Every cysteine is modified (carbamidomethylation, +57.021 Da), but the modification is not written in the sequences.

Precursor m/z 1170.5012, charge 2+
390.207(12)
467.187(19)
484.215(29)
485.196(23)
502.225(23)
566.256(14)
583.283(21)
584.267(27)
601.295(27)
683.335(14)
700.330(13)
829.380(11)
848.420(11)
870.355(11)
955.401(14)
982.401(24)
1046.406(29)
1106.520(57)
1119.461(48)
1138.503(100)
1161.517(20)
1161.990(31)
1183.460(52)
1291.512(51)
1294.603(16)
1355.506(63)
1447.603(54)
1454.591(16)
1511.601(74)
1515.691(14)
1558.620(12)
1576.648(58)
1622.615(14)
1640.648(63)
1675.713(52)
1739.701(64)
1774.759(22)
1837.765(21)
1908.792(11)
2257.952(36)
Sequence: NSGATAVVEGVGDHGCEYM[+15.9949]TGGR (fairly confident, 90%)
Modified residues: oxidation on M19
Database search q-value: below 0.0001
Species: Sordaria macrospora
Residues the ladder does not order: N1-T5, G12-D13, G15-M19, T20-R23
Identified fragments:
- y(4), 390.21
- b(6)-H2O, 484.22
- b(6)-NH3, 485.20
- b(6), 502.23
- b(7)-H2O, 583.28
- b(7)-NH3, 584.27
- b(7), 601.30
- b(8)-NH3, 683.34
- y(16)^2+, 870.36
- y(18)^2+, 955.40
- y(9)-CH4SO, 982.40
- y(9), 1046.41
- y(10)-CH4SO, 1119.46
- parent-CH4SO^2+, 1138.50
- parent-H2O^2+, 1161.52
- parent-NH3^2+, 1161.99
- y(10), 1183.46
- y(12)-CH4SO, 1291.51
- b(14), 1294.60
- y(12), 1355.51
- y(14)-CH4SO, 1447.60
- y(13), 1454.59
- y(14), 1511.60
- y(15)-CH4SO, 1576.65
- y(15)-H2O, 1622.62
- y(15), 1640.65
- y(16)-CH4SO, 1675.71
- y(16), 1739.70

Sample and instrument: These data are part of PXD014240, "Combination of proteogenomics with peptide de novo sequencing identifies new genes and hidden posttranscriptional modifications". Sample source (organism): Sordaria macrospora. Recorded for this sample: strain: R19027 (wild type); genotype: wild type; genome: PRJNA391581; material: mycelium; time: 7 days; medium: BMM liquid medium; method: trypsin digestion, pH 8. Enzyme used for proteolysis: trypsin.